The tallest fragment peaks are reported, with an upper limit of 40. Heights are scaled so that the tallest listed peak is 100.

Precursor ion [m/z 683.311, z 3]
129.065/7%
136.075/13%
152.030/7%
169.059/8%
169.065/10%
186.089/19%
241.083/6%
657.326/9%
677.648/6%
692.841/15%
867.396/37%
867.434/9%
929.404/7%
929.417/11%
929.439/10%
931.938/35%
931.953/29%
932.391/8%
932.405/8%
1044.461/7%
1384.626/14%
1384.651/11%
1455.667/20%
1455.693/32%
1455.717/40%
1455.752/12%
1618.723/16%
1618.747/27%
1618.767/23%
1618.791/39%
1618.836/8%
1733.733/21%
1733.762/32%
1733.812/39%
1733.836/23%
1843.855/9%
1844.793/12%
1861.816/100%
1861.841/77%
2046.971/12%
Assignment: GQEDYAAIRDNYFRSGEG - 99%
Modified residues: none; Cleavages seen: 9 of 17; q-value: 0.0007
Peak labels: 136.075 immonium Y, 169.059 b2-NH3, 186.089 b2, 657.326 y11++, 677.648 precursor-NH3+++, 692.841 y12++, 867.396 y15++, 929.417 y8, 931.938 y16++, 1044.461 y9, 1384.651 y12, 1455.693 y13, 1618.767 y14, 1733.812 y15, 1843.855 b16, 1844.793 y16-H2O

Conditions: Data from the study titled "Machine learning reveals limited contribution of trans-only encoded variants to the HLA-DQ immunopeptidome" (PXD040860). The analysed material came from Homo sapiens. Conditions of this sample: run type: fraction series; strain: IHW09063; material: HLA-homozygous B lymphoblastoid cells; medium: RPMI with 15% fetal bovine serum and sodium pyruvate; extract: HLA-DQ-bound peptides (SPVL3 antibody affinity eluate); fraction: RP-HPLC fraction 21. Keep in mind that nobody digested this sample with a protease before measuring it. Spectrometer: TripleTOF 5600.